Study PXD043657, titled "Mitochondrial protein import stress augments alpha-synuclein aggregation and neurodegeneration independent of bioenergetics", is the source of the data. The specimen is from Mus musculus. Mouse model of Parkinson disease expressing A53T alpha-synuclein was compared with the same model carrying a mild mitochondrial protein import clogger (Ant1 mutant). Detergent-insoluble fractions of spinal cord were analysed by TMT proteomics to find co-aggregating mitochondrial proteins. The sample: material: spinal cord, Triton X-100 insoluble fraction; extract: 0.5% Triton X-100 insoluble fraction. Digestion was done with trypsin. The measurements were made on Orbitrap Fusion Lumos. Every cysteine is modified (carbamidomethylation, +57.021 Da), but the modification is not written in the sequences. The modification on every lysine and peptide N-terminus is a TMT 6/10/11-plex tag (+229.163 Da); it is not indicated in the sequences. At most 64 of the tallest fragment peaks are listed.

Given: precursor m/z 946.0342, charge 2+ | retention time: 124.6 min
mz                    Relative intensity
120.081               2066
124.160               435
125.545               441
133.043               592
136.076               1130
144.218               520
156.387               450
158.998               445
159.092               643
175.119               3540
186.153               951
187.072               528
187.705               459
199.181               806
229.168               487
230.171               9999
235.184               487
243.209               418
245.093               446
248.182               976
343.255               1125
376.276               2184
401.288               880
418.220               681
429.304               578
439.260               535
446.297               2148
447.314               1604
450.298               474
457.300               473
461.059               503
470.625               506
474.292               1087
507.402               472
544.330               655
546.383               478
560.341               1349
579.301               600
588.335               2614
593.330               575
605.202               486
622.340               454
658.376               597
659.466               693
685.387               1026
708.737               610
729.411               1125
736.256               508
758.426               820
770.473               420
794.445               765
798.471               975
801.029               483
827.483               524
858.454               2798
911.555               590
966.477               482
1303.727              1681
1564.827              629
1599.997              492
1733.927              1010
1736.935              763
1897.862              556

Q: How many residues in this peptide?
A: Number of residues: 14.

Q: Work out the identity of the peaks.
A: 175.119 = y1+ +R, 401.288 = y3+ +LI, 794.445 = y6+ +TYE, 1303.727 = y11+, 1564.827 = y13+ +FN, 474.292 = b2+ +PF, 588.335 = b3+ +N, 685.387 = b4+ +P, 798.471 = b5+ +L, 911.555 = b6+ +L, 446.297 = a2+, 560.341 = a3+, 770.473 = a5+, 120.081 = imm F, 136.076 = imm Y, 230.171 = intact tag

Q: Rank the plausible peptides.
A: PFNPLLGETYELIR
Conf.: very strong